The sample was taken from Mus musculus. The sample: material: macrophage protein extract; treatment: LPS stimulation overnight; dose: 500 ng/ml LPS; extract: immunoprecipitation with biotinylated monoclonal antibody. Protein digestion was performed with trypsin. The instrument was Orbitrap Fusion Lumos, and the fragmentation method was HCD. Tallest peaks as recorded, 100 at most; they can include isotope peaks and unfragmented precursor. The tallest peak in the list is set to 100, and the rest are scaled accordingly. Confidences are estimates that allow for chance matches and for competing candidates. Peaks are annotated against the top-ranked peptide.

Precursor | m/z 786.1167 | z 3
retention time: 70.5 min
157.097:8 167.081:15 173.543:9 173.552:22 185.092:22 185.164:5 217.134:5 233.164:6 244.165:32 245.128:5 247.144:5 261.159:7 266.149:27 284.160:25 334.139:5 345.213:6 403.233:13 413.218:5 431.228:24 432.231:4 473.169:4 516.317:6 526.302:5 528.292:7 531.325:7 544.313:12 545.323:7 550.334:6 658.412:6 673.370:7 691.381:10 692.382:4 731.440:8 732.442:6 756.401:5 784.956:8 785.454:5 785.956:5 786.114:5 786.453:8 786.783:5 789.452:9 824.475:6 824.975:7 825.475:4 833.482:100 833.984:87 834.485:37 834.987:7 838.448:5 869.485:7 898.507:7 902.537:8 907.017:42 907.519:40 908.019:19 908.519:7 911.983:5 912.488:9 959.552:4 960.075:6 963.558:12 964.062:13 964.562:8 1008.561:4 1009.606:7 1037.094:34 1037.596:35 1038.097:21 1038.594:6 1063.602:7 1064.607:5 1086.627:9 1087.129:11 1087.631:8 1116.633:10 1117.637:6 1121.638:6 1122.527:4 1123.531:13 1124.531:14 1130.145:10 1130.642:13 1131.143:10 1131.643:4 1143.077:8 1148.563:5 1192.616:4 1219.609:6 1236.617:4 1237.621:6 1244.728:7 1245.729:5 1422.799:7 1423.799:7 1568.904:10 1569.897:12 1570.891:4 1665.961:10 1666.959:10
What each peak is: a2 (157.097) | b2-H2O (167.081) | b2 (185.092) | FP-CO internal (217.134) | FI-CO internal (233.164) | y2 (244.165) | FP internal (245.128) | VF internal (247.144) | FI internal (261.159) | b3-H2O (266.149) | b3 (284.160) | y3 (345.213) | a4 (403.233) | b4-H2O (413.218) | b4 (431.228) | b4 iso1 (432.231) | a5 (516.317) | b5-H2O (526.302) | b5 (544.313) | y5 (545.323) | PPNIK internal (550.334) | y6 (658.412) | b6-H2O (673.370) | b6 (691.381) | b6 iso1 (692.382) | precursor+++ (786.114) | precursor+++ iso1 (786.453) | precursor+++ iso2 (786.783) | y7 (789.452) | y15-H2O++ (824.475) | y15-NH3++ (824.975) | y15-NH3++ iso1 (825.475) | y15++ (833.482) | y15++ iso1 (833.984) | y15++ iso2 (834.485) | y15++ iso3 (834.987) | y16-NH3++ (898.507) | y8 (902.537) | y16++ (907.017) | y16++ iso1 (907.519) | y16++ iso2 (908.019) | y16++ iso3 (908.519) | y17++ (963.558) | y17++ iso1 (964.062) | y17++ iso2 (964.562) | y18++ (1037.094) | y18++ iso1 (1037.596) | y18++ iso2 (1038.097) | y18++ iso3 (1038.594) | y19++ (1086.627) | y19++ iso1 (1087.129) | y19++ iso2 (1087.631) | y10 (1116.633) | y10 iso1 (1117.637) | y20-NH3++ (1121.638) | y20++ (1130.145) | y20++ iso1 (1130.642) | y20++ iso2 (1131.143) | y20++ iso3 (1131.643) | y11 (1244.728) | y11 iso1 (1245.729) | y14 (1568.904) | y14 iso1 (1569.897) | y14 iso2 (1570.891) | y15 (1665.961) | y15 iso1 (1666.959)
Best match: PSVFIFPPNIKDVLMISLTPK (confidence 99%)
Formula: C113H182N24O28S
Mass error: +0.3 ppm
Intensity explained: 80%
Bonds covered: 15 of 20
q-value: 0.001
Precursor neutral mass: 2355.328 Da
Stretches of unproven order: P8-I10, D12-V13, S17-L18, P20-K21